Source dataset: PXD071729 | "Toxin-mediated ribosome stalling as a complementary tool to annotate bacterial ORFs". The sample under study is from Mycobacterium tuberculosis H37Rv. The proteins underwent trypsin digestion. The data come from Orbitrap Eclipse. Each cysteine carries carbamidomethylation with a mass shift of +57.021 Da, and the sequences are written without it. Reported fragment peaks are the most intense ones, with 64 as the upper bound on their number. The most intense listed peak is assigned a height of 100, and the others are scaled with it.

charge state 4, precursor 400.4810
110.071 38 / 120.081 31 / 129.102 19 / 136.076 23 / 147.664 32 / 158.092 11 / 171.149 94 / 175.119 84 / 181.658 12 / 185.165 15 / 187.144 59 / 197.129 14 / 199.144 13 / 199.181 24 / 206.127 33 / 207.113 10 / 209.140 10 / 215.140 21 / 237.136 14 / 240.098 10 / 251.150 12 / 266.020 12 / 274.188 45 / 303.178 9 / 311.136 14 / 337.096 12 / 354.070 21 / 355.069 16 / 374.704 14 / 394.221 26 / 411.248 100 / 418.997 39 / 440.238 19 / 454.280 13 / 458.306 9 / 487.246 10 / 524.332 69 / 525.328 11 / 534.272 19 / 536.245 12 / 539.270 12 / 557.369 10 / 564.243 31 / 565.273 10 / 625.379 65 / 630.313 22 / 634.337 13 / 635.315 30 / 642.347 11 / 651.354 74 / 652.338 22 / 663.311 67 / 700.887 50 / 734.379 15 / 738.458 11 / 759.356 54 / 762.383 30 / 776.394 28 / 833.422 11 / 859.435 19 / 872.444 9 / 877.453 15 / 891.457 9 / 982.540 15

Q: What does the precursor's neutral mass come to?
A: 1597.895 Da, where the mass equals 4 times (m/z − 1.00728).

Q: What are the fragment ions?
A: 175.119 -> y_1 +R | 274.188 -> y_2 +V | 411.248 -> y_3 +H | 206.127 -> y_3++ | 524.332 -> y_4 +L | 625.379 -> y_5 +T | 738.458 -> y_6 +L | 982.540 -> y_8 +DE | 651.354 -> y_10++ +YR | 700.887 -> y_11++ +V | 199.144 -> b_2 +VV | 158.092 -> y_1-NH3 | 394.221 -> y_3-NH3 | 642.347 -> y_10-H2O++ | 171.149 -> a_2 | 187.144 -> int LT-CO | 197.129 -> int LT-H2O | 209.140 -> int HV-CO | 215.140 -> int LT | 237.136 -> int HV | 251.150 -> int LH | 534.272 -> int VYRD | 564.243 -> int YRDE | 110.071 -> Imm-H | 136.076 -> Imm-Y

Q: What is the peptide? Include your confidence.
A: VVVYRDELTLHVR (prob. 0.99)

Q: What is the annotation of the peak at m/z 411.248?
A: The m/z 411.248 peak is y_3, meaning the last 3 residues (HVR), charge 1+.

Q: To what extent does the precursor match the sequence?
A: The calculated m/z is 400.4808, so the error is +0.5 ppm.

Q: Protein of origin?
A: NADH-quinone oxidoreductase subunit C (nuoC, P9WJH3), residues 85 to 97.

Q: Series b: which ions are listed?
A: b2.